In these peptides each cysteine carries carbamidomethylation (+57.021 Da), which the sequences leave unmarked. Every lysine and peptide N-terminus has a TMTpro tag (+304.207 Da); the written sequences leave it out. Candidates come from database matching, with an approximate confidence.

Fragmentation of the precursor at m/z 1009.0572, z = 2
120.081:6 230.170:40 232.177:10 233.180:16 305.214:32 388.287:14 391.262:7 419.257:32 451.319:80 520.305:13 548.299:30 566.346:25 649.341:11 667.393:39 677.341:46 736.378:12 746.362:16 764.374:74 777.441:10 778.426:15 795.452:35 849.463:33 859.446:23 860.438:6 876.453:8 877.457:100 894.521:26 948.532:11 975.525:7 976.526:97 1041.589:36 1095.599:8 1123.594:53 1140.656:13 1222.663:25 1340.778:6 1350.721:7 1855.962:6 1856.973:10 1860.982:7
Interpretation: NEESLVFVQTDK, secure
Molecular formula: C77[13C]14H147N17[15N]4O29; Mass error: -1.3 ppm; Explained intensity: 89%; Cleavages seen: 11 of 11; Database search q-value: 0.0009; Source protein: Alpha-2-macroglobulin (A2M, Q7SIH1); Position in protein: 124-135; Protein's organism: Bos taurus; Neutral mass: 2016.100 Da; Order taken from the database: none
Interpreted peaks:
immonium F	120.08
whole tag	305.21
a1	391.26
b1	419.26
y1	451.32
a2	520.31
b2	548.30
y2	566.35
a3	649.34
y3	667.39
b3	677.34
a4	736.38
b4-H2O	746.36
b4	764.37
y4-H2O	777.44
y4-NH3	778.43
y4	795.45
a5	849.46
b5-H2O	859.45
b5-NH3	860.44
b5	877.46
y5	894.52
a6	948.53
b6	976.53
y6	1041.59
a7	1095.60
b7	1123.59
y7	1140.66
b8	1222.66
y9	1340.78
b9	1350.72

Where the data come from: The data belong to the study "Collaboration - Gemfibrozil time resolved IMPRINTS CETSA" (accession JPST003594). Sample species: Homo sapiens. Protease used: trypsin. Spectra were recorded on Q Exactive using HCD fragmentation.